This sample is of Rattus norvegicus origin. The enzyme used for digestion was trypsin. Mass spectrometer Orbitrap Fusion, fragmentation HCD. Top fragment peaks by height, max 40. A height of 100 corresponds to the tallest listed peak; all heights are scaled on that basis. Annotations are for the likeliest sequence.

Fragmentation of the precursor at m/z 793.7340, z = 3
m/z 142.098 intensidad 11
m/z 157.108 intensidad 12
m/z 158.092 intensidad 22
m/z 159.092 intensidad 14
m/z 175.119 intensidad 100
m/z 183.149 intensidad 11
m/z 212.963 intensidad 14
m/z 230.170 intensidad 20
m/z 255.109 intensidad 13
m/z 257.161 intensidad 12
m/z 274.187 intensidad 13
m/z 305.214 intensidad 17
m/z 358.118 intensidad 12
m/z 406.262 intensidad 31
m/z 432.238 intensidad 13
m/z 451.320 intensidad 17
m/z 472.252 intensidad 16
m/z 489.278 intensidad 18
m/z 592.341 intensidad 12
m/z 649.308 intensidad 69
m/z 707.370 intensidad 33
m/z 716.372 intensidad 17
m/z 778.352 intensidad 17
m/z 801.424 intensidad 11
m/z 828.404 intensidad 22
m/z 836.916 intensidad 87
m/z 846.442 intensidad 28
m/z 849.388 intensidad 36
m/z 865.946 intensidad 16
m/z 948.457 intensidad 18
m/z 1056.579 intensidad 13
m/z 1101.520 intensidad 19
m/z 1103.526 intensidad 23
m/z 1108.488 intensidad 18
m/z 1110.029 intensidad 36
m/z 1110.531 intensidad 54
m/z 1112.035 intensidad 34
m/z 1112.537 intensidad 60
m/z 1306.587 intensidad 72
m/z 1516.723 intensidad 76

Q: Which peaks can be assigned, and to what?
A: y1 +R at 175.119, y2 +V at 274.187, y5 +GGT at 489.278, y6 +C(+57.02) at 649.308, y7 +E at 778.352, y8 +A at 849.388, y9 +V at 948.457, y10 +C(+57.02) at 1108.488, y12 +PT at 1306.587, y14 +PL at 1516.723, y15++ +R at 836.916, b1 +(+304.21)-T at 406.262, b2 +W at 592.341, b3 +D at 707.370, b4++ +R at 432.238, b9++ at 716.372, b11++ +VA at 801.424, b12++ +E at 865.946, y1-H2O at 157.108, y1-NH3 at 158.092, y2-NH3 at 257.161, y5-NH3 at 472.252, y15-NH3++ at 828.404, b4-NH3 at 846.442, b6-NH3 at 1056.579, Imm-W at 159.092, intact tag at 305.214

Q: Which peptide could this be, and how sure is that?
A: (+304.21)-TWDRPLPTC(+57.02)VAEC(+57.02)GGTVR
Certainty: 0.99

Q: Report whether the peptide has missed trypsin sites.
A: None were missed.